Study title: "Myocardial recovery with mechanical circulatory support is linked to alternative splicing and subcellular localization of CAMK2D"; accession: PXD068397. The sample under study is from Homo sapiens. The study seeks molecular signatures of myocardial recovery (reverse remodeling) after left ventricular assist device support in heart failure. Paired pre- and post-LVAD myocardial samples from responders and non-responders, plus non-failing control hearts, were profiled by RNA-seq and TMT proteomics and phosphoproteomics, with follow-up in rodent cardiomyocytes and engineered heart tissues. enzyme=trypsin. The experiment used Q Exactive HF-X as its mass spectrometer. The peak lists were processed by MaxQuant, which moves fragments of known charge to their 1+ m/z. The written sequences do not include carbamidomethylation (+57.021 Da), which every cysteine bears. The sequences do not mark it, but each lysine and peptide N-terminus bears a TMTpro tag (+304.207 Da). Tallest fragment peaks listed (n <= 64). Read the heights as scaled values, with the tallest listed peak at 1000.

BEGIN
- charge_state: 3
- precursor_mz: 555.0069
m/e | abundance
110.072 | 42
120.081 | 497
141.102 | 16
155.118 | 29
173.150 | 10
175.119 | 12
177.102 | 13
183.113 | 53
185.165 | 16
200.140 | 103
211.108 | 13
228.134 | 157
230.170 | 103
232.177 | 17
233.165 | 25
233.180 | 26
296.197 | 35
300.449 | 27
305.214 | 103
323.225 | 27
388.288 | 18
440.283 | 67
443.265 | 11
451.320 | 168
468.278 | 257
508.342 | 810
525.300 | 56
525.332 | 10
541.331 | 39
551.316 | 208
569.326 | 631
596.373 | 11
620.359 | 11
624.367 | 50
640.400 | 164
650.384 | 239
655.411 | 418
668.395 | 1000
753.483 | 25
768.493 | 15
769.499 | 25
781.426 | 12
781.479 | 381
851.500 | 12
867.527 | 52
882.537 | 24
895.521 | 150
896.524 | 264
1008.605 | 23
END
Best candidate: YTVINLFGK
Assignment confidence: 99%
Mods: only the fixed ones; Monoisotopic mass: 1662.0002 Da; Explained intensity: 85%; Cleavages seen: 8 of 8; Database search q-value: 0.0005; Neutral mass: 1661.999 Da
Fragment assignments:
| m/z | ion |
|---|---|
| 668.40 | b3 |
| 508.34 | y2 |
| 569.33 | b2 |
| 120.08 | imm. F |
| 655.41 | y3 |
| 781.48 | b4 |
| 468.28 | b1 |
| 650.38 | b3-H2O |
| 551.32 | b2-H2O |
| 451.32 | y1 |
| 640.40 | a3 |
| 228.13 | int IN |
| 895.52 | b5 |
| 200.14 | int IN-CO |
| 305.21 | tag ion |
| 440.28 | a1 |
| 867.53 | a5 |
| 541.33 | a2 |
| 753.48 | a4 |
| 882.54 | y5 |
| 1008.61 | b6 |
| 768.49 | y4 |